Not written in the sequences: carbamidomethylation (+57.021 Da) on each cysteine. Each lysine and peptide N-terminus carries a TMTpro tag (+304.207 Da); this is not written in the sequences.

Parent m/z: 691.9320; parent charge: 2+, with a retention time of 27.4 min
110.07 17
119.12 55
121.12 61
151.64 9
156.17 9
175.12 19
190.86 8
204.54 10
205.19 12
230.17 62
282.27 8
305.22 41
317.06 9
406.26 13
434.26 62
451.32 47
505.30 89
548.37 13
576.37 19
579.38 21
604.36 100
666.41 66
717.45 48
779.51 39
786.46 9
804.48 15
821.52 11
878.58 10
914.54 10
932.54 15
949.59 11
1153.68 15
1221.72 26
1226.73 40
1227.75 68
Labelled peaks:
  451.32 y1 +K
  579.38 y2 +Q
  666.41 y3 +S
  779.51 y4 +I
  949.59 y6 +AV
  434.26 b1 +E
  505.30 b2 +A
  604.36 b3 +V
  717.45 b4 +I
  804.48 b5 +S
  932.54 b6 +Q
  786.46 b5-H2O
  914.54 b6-H2O
  406.26 a1
  576.37 a3
  305.22 tag ion
Leading candidate: EAVISQK
Estimated confidence: 0.50
Other contenders: EAVLSQK (0.50)
Leucine and isoleucine cannot be told apart here.

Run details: Taxon: Mus musculus. Sample details: material: medial prefrontal cortex. The protein sample was treated with trypsin for digestion. MS used: Orbitrap Fusion Lumos.